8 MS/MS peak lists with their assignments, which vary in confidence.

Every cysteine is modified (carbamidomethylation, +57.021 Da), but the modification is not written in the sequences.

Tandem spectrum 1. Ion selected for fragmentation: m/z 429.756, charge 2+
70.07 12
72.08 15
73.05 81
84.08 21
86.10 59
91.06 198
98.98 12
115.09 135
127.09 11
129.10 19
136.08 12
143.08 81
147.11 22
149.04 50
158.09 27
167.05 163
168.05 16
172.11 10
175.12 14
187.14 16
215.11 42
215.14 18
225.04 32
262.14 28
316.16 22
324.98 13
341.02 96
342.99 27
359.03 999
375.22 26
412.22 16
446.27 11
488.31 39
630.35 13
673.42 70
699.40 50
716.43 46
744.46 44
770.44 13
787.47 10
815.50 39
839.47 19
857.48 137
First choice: AAGK(+43.01)LLDK
Reliability: 75%
Could also be: another sequence or form [25%]
Neutral mass: 857.497 Da
Labelled peaks: imm. K-NH3 at 84.08 | imm. L/I at 86.10 | a2 at 115.09 | y1-H2O at 129.10 | b2 at 143.08 | y1 at 147.11 | a3 at 172.11 | y2 at 262.14 | y3 at 375.22 | y4 at 488.31 | y6-NH3 at 699.40 | y6 at 716.43 | y7-NH3 at 770.44 | y7 at 787.47

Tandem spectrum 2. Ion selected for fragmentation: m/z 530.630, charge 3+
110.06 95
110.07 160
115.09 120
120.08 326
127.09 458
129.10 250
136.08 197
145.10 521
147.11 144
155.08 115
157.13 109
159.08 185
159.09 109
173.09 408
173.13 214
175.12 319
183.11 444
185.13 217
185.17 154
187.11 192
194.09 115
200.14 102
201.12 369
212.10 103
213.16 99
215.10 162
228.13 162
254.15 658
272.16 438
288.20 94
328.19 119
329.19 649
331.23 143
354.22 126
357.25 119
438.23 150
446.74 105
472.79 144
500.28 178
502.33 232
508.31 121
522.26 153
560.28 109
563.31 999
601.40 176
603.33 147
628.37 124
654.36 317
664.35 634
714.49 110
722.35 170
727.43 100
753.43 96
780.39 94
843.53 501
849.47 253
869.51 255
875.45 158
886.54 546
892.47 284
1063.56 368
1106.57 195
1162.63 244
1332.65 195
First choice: LSALVDVGK(+43.01)TPHPGR
Reliability: 90%
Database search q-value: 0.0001 | Protein: Nitrite reductase (nirS, P24474) | Protein's organism: Pseudomonas aeruginosa | Neutral mass: 1588.868 Da | Order not fixed by the main ion series: L1-S2, D6-V7, G8-K9, P11-H12, P13-G14
Labelled peaks: imm. H at 110.07 | a2 at 173.13 | y1 at 175.12 | b2-H2O at 183.11 | b2 at 201.12 | b3-H2O at 254.15 | b3 at 272.16 | y3 at 329.19 | y8-NH3++ at 438.23 | y8++ at 446.74 | y5 at 563.31 | y11++ at 603.33 | y6 at 664.35 | y8-NH3 at 875.45 | y8 at 892.47 | y10 at 1106.57

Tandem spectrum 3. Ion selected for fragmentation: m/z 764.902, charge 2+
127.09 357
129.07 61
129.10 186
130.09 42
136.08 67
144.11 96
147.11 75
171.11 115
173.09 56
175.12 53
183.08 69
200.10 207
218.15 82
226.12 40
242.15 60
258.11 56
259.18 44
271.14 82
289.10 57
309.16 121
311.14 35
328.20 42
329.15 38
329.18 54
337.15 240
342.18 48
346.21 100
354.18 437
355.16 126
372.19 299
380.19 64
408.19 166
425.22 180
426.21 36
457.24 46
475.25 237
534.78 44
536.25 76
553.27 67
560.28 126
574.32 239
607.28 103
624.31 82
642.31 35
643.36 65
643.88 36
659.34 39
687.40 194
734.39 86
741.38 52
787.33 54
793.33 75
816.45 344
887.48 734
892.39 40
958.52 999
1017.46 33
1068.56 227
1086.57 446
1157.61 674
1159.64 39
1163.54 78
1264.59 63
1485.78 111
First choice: EAK(+43.01)AQAAEIVEQAK
Reliability: 90%
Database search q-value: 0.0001 | Protein: ATP synthase subunit b (atpF, Q9HT16) | Protein's organism: Pseudomonas aeruginosa | Neutral mass: 1527.789 Da | Order not fixed by the main ion series: E1-K3
Labelled peaks: y1-H2O at 129.10 | y1-NH3 at 130.09 | y1 at 147.11 | a2 at 173.09 | b2-H2O at 183.08 | internal-AQ at 200.10 | y2 at 218.15 | internal-EQ at 258.11 | internal-AQA at 271.14 | internal-EQA-H2O at 311.14 | y3-H2O at 328.20 | internal-EQA at 329.15 | y3-NH3 at 329.18 | internal-AQAA at 342.18 | y3 at 346.21 | b3-H2O at 354.18 | b3-NH3 at 355.16 | b3 at 372.19 | b4-H2O at 425.22 | y4-H2O at 457.24 | y4 at 475.25 | y10-H2O++ at 534.78 | b5-H2O at 553.27 | y5 at 574.32 | b6-H2O at 624.31 | y6 at 687.40 | y7 at 816.45 | y8 at 887.48 | y9 at 958.52 | y10 at 1086.57 | y11 at 1157.61

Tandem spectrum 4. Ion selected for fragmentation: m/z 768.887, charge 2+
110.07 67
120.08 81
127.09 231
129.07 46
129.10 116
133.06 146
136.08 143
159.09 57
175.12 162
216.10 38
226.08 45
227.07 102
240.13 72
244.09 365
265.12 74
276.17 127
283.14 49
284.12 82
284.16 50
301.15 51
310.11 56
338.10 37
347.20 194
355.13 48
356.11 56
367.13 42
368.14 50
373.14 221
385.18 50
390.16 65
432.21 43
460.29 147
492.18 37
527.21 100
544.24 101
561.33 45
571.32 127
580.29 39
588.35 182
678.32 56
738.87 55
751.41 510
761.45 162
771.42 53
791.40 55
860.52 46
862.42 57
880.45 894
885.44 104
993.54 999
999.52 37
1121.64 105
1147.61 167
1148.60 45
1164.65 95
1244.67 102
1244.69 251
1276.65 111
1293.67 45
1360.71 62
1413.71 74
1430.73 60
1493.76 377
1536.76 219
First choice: DQEK(+43.01)LEYQLATR
Reliability: 90%
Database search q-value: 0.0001 | Protein: Transaldolase (tal, Q9I047) | Protein's organism: Pseudomonas aeruginosa | Neutral mass: 1535.759 Da | Order not fixed by the main ion series: D1-Q2
Labelled peaks: imm. Y at 136.08 | y1 at 175.12 | a2 at 216.10 | b2-H2O at 226.08 | b2-NH3 at 227.07 | b2 at 244.09 | y2 at 276.17 | internal-EK(+43.01)-H2O at 283.14 | internal-EK(+43.01) at 301.15 | y3 at 347.20 | b3-H2O at 355.13 | b3-NH3 at 356.11 | b3 at 373.14 | b6-NH3++ at 385.18 | y4 at 460.29 | b4-NH3 at 527.21 | b4 at 544.24 | y5-NH3 at 571.32 | y5 at 588.35 | y6 at 751.41 | y7 at 880.45 | y8 at 993.54 | y9-NH3 at 1147.61 | y10-NH3 at 1276.65 | y10 at 1293.67 | p at 1536.76

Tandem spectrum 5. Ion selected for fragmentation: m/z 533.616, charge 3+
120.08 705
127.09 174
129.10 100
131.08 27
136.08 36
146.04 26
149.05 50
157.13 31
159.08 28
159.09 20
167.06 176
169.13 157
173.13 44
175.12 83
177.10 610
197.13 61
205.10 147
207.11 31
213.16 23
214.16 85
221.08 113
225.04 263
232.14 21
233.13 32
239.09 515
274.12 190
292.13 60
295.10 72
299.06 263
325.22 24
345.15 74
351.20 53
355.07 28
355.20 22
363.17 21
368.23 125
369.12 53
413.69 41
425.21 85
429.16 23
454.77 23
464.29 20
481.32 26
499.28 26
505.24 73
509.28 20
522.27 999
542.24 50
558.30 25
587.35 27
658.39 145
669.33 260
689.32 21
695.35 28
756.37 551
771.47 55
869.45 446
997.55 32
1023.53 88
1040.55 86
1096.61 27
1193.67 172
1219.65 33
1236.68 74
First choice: no peptide assigned
Neutral mass: 1597.826 Da

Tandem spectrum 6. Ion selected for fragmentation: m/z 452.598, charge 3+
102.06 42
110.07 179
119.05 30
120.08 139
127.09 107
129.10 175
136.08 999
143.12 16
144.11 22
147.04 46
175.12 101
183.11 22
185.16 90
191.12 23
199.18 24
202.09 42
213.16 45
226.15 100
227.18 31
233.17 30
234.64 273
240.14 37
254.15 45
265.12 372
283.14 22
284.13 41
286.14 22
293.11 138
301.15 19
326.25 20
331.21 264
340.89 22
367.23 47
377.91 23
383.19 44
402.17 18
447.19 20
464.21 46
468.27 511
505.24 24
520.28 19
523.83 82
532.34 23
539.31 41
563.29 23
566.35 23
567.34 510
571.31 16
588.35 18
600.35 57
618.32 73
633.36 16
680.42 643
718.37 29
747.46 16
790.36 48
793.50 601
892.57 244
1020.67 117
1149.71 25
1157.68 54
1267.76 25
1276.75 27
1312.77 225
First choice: YEK(+43.01)VILVHGVR
Reliability: 90%
Protein: Ferredoxin--NADP reductase (fpr, Q9HYK7) | Protein's organism: Pseudomonas aeruginosa | Neutral mass: 1354.772 Da | Order not fixed by the main ion series: Y1-E2, G9-V10
Labelled peaks: imm. E at 102.06 | imm. H at 110.07 | imm. Y at 136.08 | y1 at 175.12 | internal-VI-CO at 185.16 | internal-IL-CO at 199.18 | internal-VI at 213.16 | internal-IL at 227.18 | y4++ at 234.64 | a2 at 265.12 | internal-EK(+43.01)-H2O at 283.14 | b2 at 293.11 | internal-EK(+43.01) at 301.15 | internal-VIL at 326.25 | y3 at 331.21 | b3-NH3 at 447.19 | b3 at 464.21 | y4 at 468.27 | y9-NH3++ at 523.83 | y9++ at 532.34 | b4 at 563.29 | y5 at 567.34 | y10-NH3++ at 588.35 | y6 at 680.42 | y7 at 793.50 | y8 at 892.57

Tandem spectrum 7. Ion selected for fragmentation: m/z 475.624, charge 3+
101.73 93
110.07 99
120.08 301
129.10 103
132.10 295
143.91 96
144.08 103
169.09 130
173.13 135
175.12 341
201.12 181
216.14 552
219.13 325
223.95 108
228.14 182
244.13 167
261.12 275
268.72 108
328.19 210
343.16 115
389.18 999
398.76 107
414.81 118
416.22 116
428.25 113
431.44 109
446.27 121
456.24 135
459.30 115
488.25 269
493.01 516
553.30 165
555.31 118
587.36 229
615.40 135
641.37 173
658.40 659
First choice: VQDLVLVAQK(+43.01)IR
Reliability: 90%
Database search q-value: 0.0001 | Neutral mass: 1423.850 Da | Order not fixed by the main ion series: V1-Q2, L6-V7, K10-I11
Labelled peaks: y1 at 175.12 | b2 at 228.14 | internal-DLV at 328.19 | b3 at 343.16 | a4 at 428.25 | b4 at 456.24 | y3 at 459.30 | b5 at 555.31 | y4 at 587.36 | y5-NH3 at 641.37 | y5 at 658.40

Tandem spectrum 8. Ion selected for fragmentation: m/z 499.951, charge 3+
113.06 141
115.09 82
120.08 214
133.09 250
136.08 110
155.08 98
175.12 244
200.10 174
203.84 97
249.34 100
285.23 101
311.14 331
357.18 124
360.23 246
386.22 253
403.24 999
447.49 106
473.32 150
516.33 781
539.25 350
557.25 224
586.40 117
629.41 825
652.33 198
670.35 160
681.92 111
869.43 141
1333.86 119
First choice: EAQLDLAQLLGK(+43.01)R
Reliability: 90%
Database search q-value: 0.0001 | Neutral mass: 1496.831 Da | Order not fixed by the main ion series: E1-D5, A7-Q8, G11-K12
Labelled peaks: y1 at 175.12 | internal-AQ at 200.10 | b3-H2O at 311.14 | internal-QLD at 357.18 | y3-NH3 at 386.22 | y3 at 403.24 | y4 at 516.33 | b5-H2O at 539.25 | b5 at 557.25 | y5 at 629.41 | b6-H2O at 652.33 | b6 at 670.35 | b8 at 869.43

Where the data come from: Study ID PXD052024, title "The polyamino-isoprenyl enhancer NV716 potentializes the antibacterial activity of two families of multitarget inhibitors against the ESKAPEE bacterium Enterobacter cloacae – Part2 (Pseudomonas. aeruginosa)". organism=Pseudomonas aeruginosa BWHPSA046. Digestion enzyme: trypsin. Data were collected on Q Exactive Plus. Processing: isotope clusters collapsed and converted to charge 1; other peaks left as measured.